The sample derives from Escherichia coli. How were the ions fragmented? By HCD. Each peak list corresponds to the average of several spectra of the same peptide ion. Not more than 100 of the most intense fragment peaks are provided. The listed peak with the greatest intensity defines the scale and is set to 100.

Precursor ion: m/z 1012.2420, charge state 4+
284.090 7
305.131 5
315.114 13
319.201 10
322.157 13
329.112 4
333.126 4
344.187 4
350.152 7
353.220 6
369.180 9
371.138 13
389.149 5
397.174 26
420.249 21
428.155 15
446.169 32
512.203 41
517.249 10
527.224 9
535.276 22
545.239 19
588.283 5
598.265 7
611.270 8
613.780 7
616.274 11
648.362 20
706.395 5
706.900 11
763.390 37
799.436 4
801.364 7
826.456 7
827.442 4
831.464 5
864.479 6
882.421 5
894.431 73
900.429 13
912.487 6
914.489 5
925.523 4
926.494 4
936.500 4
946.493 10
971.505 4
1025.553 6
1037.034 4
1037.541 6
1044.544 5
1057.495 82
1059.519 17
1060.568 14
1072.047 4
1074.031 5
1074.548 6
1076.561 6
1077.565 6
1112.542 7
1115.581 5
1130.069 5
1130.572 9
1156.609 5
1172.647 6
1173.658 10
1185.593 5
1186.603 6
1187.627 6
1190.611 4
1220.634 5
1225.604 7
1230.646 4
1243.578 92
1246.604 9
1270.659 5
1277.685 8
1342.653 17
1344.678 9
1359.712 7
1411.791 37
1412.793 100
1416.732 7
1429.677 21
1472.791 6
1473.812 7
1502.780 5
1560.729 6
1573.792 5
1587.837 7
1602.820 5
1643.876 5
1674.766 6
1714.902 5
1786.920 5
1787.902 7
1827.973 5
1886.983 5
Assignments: 315.114 is internal NMS-H2O, 319.201 is y3, 322.157 is internal WY-CO, 333.126 is internal NMS, 350.152 is internal WY, 371.138 is b3-H2O, 389.149 is b3, 420.249 is y4, 446.169 is b4, 517.249 is a5, 527.224 is b5-H2O, 535.276 is y5, 545.239 is b5, 588.283 is a6, 598.265 is b6-H2O, 613.780 is y10-NH3++, 616.274 is b6, 648.362 is y6, 763.390 is y7, 801.364 is b8, 882.421 is b9-H2O, 894.431 is y8, 900.429 is b9, 1057.495 is y9, 1130.069 is b20++, 1130.572 is b20++ M+1, 1243.578 is y10, 1342.653 is y11, 1429.677 is y12, 1560.729 is y13, 1573.792 is y26++, 1674.766 is y14
First choice: DSWGVAGQVGLDYLINRDWLLNMSVWYMDIDTTAK [99%]
Modified residues: none
Elemental formula: C183H273N45O55S2
Share of listed intensity explained: 50%
Bonds covered: 19 of 34
Stretches of unproven order: D1-W3, G7-Q8, G10-L20, T33-K35